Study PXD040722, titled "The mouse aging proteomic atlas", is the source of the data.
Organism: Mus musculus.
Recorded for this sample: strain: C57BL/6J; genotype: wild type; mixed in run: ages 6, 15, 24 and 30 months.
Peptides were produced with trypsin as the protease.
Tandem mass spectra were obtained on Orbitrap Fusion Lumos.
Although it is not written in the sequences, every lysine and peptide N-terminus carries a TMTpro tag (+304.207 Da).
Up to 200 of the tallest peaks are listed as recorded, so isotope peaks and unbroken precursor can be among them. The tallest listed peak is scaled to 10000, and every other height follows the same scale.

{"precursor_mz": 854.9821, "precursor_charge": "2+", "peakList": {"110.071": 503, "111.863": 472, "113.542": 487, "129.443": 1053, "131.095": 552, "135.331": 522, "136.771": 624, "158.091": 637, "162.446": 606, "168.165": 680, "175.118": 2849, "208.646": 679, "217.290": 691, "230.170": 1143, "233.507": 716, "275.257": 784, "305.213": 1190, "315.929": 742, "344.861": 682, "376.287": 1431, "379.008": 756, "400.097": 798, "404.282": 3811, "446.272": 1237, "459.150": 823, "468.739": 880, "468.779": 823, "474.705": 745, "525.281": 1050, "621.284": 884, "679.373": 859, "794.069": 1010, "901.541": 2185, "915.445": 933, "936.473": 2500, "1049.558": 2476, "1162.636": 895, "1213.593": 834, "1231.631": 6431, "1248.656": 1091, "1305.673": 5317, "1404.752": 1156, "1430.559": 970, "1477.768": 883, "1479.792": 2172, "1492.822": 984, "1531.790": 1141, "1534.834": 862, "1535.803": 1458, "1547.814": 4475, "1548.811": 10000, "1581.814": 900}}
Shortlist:
#1 VGW[Dioxidation]EQLLTSIAR (90%)
Modified residues: dioxidation on W3; Formula: C70[13C]7H126N18[15N]2O23; Explained intensity: 43%; Backbone bonds with an ion: 9 of 11; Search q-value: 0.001; Residues the ladder does not order: S9-A11
Peak identities: 1231.631 = y10-NH3, 1305.673 = y11, 404.282 = b1, 175.118 = y1, 936.473 = b5, 1049.558 = b6, 901.541 = y8, 376.287 = a1, 446.272 = y4, 305.213 = cleaved tag, 1248.656 = y10, 1162.636 = b7, 1534.834 = b11, 679.373 = b3, 158.091 = y1-NH3